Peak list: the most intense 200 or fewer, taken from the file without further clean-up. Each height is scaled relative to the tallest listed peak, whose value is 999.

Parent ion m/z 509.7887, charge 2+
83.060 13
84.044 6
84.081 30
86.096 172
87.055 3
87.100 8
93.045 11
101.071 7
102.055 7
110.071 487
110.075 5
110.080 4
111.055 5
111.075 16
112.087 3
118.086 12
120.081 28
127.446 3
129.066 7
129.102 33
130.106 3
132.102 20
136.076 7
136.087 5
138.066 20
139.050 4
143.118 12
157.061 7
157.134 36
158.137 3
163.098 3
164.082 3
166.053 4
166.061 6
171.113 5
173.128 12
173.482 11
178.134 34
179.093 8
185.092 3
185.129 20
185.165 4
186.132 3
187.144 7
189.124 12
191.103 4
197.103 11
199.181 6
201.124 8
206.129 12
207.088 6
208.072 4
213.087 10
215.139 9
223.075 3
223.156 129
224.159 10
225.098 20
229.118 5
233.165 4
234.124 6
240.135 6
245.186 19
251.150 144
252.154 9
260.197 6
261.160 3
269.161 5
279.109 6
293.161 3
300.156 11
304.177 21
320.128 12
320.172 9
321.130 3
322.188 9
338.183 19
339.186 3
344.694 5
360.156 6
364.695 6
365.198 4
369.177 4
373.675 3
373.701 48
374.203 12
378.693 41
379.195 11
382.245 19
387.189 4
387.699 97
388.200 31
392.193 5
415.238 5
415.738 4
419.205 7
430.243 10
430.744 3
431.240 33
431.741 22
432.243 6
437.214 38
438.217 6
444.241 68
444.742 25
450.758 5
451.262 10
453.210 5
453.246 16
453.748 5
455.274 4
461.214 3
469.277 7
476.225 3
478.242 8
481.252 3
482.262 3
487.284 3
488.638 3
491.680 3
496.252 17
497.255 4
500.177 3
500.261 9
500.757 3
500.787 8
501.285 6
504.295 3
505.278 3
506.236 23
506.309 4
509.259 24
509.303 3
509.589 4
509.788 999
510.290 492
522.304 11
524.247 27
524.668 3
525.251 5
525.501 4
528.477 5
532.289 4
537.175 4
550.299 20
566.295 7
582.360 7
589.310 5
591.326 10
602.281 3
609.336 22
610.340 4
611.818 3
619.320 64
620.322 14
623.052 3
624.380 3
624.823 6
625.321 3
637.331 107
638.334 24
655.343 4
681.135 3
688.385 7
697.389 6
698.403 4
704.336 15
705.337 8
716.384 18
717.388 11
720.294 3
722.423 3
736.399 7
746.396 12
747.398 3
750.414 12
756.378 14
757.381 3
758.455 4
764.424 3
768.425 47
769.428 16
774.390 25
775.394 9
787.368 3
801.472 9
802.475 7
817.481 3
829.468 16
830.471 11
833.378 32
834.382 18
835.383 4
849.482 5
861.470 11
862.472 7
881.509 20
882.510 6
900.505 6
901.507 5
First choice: HLADLSHLI - 0.99
Modified residues: none; Molecular formula: C46H75N13O13; Monoisotopic mass: 1017.5607 Da; Precursor error: +2.1 ppm; Backbone bonds with an ion: 8 of 8; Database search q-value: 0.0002; From protein: Beta-citrylglutamate synthase B (RIMKLB, Q9ULI2); Position in protein: 176-184; Organism: Homo sapiens; Precursor neutral mass: 1017.563 Da; Stretches of unproven order: none
Annotated peaks:
m/z 509.788: p++
m/z 510.290: p++ iso1
m/z 110.071: imm. H
m/z 86.096: imm. L/I
m/z 251.150: b2
m/z 223.156: a2
m/z 637.331: b6
m/z 387.699: b7++
m/z 444.241: b8++
m/z 619.320: b6-H2O
m/z 768.425: y7
m/z 378.693: b7-H2O++
m/z 437.214: b4
m/z 157.134: internal LA-CO
m/z 388.200: b7++ iso1
m/z 444.742: b8++ iso1
m/z 774.390: b7
m/z 638.334: b6 iso1
m/z 609.336: a6
m/z 304.177: b3-H2O
m/z 185.129: internal LA
m/z 550.299: b5
m/z 132.102: y1
m/z 881.509: y8
m/z 225.098: internal SH
m/z 245.186: y2
m/z 338.183: internal LSH
m/z 382.245: y3
m/z 769.428: y7 iso1
m/z 756.378: b7-H2O
m/z 620.322: b6-H2O iso1
m/z 746.396: a7
m/z 173.128: internal LS-CO
m/z 750.414: y7-H2O
m/z 522.304: a5
m/z 300.156: internal LAD
m/z 197.103: internal SH-CO
m/z 379.195: b7-H2O++ iso1
m/z 224.159: a2 iso1
m/z 451.262: y4-H2O
m/z 322.188: b3
m/z 775.394: b7 iso1
m/z 320.172: internal LSH-H2O
m/z 252.154: b2 iso1
m/z 201.124: internal LS
m/z 500.787: p-H2O++
m/z 87.100: imm. L/I iso1
m/z 582.360: y5
m/z 469.277: y4
m/z 419.205: b4-H2O
m/z 207.088: internal SH-H2O
m/z 501.285: p-H2O++ iso1
m/z 438.217: b4 iso1
m/z 882.510: y8 iso1
m/z 697.389: y6
m/z 453.210: internal DLSH
m/z 229.118: internal DL
m/z 610.340: a6 iso1
m/z 387.189: internal ADLS
m/z 532.289: b5-H2O
m/z 747.398: a7 iso1
m/z 158.137: internal LA-CO iso1
m/z 186.132: internal LA iso1
m/z 757.381: b7-H2O iso1
m/z 339.186: internal LSH iso1

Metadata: Organism(s): Homo sapiens. Sample details: run type: fraction series; strain: SK-N-MC expressing HLA-A*02:01; material: cells; health: Ewing sarcoma; treatment: interferon gamma; dose: 100 IU/mL; time: 24 h; extract: HLA class I peptides (bb7.2 immunoprecipitation); fraction: 5. No protease was added before measurement. Acquisition: HCD on Orbitrap Fusion.